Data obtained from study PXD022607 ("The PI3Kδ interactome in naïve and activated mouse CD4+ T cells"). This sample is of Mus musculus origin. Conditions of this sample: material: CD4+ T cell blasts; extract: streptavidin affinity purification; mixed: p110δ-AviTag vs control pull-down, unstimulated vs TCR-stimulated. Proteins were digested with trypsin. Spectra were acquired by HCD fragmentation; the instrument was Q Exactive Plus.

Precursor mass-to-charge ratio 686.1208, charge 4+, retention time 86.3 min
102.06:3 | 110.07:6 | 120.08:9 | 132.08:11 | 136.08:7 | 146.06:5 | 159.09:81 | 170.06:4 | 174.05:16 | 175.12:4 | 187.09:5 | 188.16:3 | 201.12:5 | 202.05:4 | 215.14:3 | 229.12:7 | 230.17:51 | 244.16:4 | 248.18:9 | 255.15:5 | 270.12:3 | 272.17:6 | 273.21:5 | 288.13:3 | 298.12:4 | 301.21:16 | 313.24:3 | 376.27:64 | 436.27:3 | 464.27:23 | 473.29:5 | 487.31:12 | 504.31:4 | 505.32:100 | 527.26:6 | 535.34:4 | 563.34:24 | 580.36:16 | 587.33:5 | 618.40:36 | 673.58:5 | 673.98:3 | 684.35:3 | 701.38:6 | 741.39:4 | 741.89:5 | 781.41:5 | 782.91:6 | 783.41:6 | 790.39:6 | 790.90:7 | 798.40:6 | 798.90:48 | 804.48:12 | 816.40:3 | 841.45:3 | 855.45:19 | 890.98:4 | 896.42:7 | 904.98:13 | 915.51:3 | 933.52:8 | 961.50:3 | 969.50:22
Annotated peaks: {"505.32": "y2", "159.09": "W immonium", "376.27": "y1", "230.17": "intact tag", "798.90": "b9(2+)", "618.40": "y3", "563.34": "b3", "464.27": "b2", "969.50": "b12(2+)", "855.45": "b10(2+)", "301.21": "b1", "904.98": "b11(2+)", "487.31": "y2-H2O", "804.48": "y4", "933.52": "y5", "896.42": "b5", "136.08": "Y immonium", "790.90": "b9-NH3(2+) iso1", "229.12": "internal-DL", "701.38": "internal-DNNK(tmt)", "790.39": "b9-NH3(2+)", "473.29": "internal-K(tmt)D", "781.41": "b4", "587.33": "internal-NK(tmt)D", "273.21": "a1", "201.12": "internal-DL-CO", "741.89": "b8(2+) iso1", "741.39": "b8(2+)", "535.34": "a3", "244.16": "y2-H2O(2+)", "436.27": "a2", "915.51": "y5-H2O", "102.06": "E immonium"}
Peptide candidates: {"(tmt)-AYVW(diox)DNNK(tmt)DLVEWLEK(tmt)": "90%"}
Modified residues: a TMT 6/10/11-plex tag on the N-terminus, dioxidation on W4, a TMT 6/10/11-plex tag on K8 and a TMT 6/10/11-plex tag on K16
Elemental formula: C118[13C]12H196N25[15N]3O36
Error: -5.1 ppm
Explained intensity: 78%
Backbone bonds with an ion: 13 of 15
Observed mass: 2740.454 Da